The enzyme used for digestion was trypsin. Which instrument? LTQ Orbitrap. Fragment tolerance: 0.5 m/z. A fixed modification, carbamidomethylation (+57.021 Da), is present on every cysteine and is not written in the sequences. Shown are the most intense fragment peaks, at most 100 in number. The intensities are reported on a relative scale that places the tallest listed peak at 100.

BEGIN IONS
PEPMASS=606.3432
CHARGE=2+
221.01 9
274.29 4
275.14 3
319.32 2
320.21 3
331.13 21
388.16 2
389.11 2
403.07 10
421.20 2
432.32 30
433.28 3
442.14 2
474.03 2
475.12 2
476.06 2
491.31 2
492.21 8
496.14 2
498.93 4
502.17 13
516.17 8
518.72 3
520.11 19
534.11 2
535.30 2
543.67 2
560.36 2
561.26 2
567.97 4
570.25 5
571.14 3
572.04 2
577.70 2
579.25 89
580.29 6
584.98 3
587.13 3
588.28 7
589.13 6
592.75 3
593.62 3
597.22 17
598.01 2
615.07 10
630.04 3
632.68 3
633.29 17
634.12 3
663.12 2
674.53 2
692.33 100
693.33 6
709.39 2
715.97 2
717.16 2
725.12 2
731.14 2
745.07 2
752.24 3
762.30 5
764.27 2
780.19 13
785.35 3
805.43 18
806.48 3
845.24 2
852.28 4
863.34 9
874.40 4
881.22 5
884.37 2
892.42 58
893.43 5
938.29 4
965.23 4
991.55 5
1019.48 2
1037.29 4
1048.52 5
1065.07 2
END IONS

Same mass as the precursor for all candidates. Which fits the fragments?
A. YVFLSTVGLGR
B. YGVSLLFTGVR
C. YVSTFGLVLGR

Candidate B. Number of matched b and y ions: 3 for A, 19 for B and 4 for C.

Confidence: 99%
Explained peaks: 221.01 [b2+]; 320.21 [b3+]; 331.13 [y3+]; 403.07 [y7++]; 432.32 [y4+]; 433.28 [y4+ isotope]; 492.21 [a5+]; 502.17 [b5-H2O+]; 520.11 [b5+]; 579.25 [y5+]; 580.29 [y5+ isotope]; 597.22 [precursor-H2O++]; 633.29 [b6+]; 634.12 [b6+ isotope]; 692.33 [y6+]; 693.33 [y6+ isotope]; 762.30 [b7-H2O+]; 805.43 [y7+]; 806.48 [y7+ isotope]; 863.34 [b8-H2O+]; 874.40 [y8-H2O+]; 892.42 [y8+]; 893.43 [y8+ isotope]; 991.55 [y9+]; 1019.48 [b10-H2O+]; 1048.52 [y10+]